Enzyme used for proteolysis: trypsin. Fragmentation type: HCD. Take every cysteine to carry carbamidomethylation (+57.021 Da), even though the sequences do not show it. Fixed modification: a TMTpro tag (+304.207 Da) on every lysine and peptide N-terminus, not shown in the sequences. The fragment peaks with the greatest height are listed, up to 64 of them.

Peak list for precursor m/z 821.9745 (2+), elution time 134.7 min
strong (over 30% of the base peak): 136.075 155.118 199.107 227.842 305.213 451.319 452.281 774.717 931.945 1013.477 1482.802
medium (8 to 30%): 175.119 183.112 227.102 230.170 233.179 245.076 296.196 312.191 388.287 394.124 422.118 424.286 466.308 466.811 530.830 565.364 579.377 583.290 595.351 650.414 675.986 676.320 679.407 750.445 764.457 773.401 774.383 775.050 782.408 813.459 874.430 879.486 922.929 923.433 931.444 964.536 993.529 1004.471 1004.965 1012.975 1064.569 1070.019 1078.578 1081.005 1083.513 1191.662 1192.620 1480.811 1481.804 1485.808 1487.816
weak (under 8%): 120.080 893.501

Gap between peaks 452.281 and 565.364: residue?
gap=113.083; residue=leucine or isoleucine (L/I); residue mass=113.084

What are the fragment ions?
120.080 imm F, 305.213 intact tag, 424.286 a(1), 451.319 y(1), 452.281 b(1), 565.364 b(2), 579.377 y(2), 650.414 y(3), 679.407 b(3), 750.445 b(4), 764.457 y(4), 813.459 precursor-NH3^2, 879.486 b(5), 893.501 y(5), 964.536 y(6), 993.529 b(6), 1064.569 b(7), 1078.578 y(7), 1191.662 y(8), 1192.620 b(8)

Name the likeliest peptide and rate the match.
FLNAENAQK, 99%

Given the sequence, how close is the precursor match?
The theoretical value, m/z 821.9741, yields a relative error of +0.5 ppm.

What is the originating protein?
Ran-specific GTPase-activating protein (RANBP1, P43487), residues 142 to 150.